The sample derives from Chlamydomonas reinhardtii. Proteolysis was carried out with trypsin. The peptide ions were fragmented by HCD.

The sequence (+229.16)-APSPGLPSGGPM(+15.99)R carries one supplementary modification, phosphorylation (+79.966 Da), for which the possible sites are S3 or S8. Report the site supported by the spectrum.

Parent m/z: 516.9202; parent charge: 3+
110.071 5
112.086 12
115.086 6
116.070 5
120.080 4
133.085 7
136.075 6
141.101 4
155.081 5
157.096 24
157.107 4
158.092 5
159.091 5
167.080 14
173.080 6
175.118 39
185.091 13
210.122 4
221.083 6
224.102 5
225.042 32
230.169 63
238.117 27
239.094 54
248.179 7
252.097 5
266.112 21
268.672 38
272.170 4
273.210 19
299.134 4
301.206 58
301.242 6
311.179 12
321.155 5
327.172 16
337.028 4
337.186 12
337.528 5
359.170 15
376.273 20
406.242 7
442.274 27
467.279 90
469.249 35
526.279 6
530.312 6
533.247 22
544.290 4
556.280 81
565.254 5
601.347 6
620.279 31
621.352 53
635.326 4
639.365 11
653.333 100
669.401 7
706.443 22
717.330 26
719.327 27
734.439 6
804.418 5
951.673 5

y6 at 620.279, y7 at 717.330 and b5 at 719.327: consistent with S3, not with S8. S3 is the modified position, so the peptide reads (+229.16)-APS(+79.97)PGLPSGGPM(+15.99)R.

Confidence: firm
Peak annotations:
  112.086 immonium R-17
  157.107 y1-18
  158.092 y1-17
  175.118 y1
  230.169 tag ion
  273.210 a1
  299.134 int PSGG
  301.206 b1
  327.172 y7-64(2+)
  359.170 y7(2+)
  467.279 b3-98
  469.249 y5-64
  533.247 y5
  556.280 y6-64
  565.254 b3
  620.279 y6
  621.352 b5-98
  653.333 y7-64
  717.330 y7
  719.327 b5
  734.439 b6-98